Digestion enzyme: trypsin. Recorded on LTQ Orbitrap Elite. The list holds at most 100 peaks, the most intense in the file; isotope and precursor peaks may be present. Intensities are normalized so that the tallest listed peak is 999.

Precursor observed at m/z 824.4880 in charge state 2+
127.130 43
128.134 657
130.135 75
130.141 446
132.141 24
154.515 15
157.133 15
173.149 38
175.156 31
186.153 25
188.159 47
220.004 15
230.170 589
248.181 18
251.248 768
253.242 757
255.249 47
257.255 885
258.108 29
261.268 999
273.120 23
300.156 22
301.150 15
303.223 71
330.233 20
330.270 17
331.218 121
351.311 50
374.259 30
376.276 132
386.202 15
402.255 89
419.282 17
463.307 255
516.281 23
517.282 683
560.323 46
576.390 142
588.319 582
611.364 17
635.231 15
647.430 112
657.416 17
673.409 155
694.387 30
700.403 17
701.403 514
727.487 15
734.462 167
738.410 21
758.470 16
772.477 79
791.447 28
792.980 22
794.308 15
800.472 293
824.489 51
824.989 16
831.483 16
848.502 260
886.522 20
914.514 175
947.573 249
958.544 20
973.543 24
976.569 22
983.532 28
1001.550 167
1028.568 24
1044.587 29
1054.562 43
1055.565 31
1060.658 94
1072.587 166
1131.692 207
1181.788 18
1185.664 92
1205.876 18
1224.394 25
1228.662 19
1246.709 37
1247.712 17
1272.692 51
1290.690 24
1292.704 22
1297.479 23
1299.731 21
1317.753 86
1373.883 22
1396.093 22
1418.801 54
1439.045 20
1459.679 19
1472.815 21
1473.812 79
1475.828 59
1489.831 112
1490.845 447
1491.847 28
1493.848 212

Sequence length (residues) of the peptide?
Residues: 12.

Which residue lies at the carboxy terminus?
K = lysine.

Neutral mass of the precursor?
1646.961 Da = 2 × (m/z − 1.00728).

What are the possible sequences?
  [TMT6plex]-TADAIVNSALSK[TMT6plex] - 0.99

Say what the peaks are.
127.130 [reporter], 128.134 [reporter], 130.135 [reporter], 130.141 [reporter], 230.170 [whole tag], 258.108 [internal ADA], 273.120 [internal NSA], 300.156 [internal DAI], 301.150 [internal VNS], 303.223 [a1], 331.218 [b1], 374.259 [a2], 376.276 [y1], 386.202 [internal NSAL], 402.255 [b2], 463.307 [y2], 517.282 [b3], 560.323 [a4], 576.390 [y3], 588.319 [b4], 647.430 [y4], 673.409 [a5], 701.403 [b5], 734.462 [y5], 772.477 [a6], 800.472 [b6], 824.489 [parent(2+)], 824.989 [parent(2+)+i], 831.483 [y6-17], 848.502 [y6], 886.522 [a7], 914.514 [b7], 947.573 [y7], 983.532 [b8-18], 1001.550 [b8], 1044.587 [a9], 1060.658 [y8], 1072.587 [b9], 1131.692 [y9], 1185.664 [b10], 1246.709 [y10], 1247.712 [y10+i], 1272.692 [b11], 1317.753 [y11]

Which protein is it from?
protein disulfide-isomerase (MGAL_10B043772, A0A8B6FXU3), residues 73 to 84.

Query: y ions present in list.
y1, y2, y3, y4, y5, y6, y7, y8, y9, y10 and y11.

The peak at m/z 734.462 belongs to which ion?
Peak at m/z 734.462, assigned y5: the last 5 residues (SALSK), charge 1+.

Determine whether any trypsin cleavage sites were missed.
Missed cleavages: none.